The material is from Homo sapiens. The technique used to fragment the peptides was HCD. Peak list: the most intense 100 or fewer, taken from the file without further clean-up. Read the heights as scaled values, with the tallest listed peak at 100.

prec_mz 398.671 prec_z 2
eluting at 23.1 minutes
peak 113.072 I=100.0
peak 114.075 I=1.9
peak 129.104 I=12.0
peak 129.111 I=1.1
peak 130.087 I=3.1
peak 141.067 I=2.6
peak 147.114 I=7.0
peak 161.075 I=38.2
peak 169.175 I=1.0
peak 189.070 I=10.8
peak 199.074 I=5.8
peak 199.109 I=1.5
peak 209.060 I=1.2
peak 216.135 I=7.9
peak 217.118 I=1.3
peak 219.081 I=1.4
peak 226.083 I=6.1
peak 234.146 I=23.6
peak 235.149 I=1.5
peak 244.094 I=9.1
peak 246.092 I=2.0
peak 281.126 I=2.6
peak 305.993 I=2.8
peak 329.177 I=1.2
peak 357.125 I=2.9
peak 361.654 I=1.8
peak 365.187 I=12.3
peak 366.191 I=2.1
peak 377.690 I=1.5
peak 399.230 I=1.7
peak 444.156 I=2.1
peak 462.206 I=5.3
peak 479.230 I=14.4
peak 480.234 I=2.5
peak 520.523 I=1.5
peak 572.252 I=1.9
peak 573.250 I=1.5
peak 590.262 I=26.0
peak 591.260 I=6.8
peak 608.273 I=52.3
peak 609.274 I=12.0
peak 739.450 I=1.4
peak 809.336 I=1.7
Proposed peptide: GMENMSK 99%
Mods: none
Monoisotopic mass: 795.3255 Da
Organism: Homo sapiens
Observed mass: 795.327 Da
Labelled peaks: y1-18 (129.104); y1-17 (130.087); y1 (147.114); a2 (161.075); b2 (189.070); y2-18 (216.135); y2-17 (217.118); internal MS (219.081); internal EN-18 (226.083); y2 (234.146); y2+i (235.149); internal EN (244.094); internal NM (246.092); y3 (365.187); y3+i (366.191); y4-17 (462.206); y4 (479.230); y4+i (480.234); y5-18 (590.262); y5 (608.273); y5+i (609.274)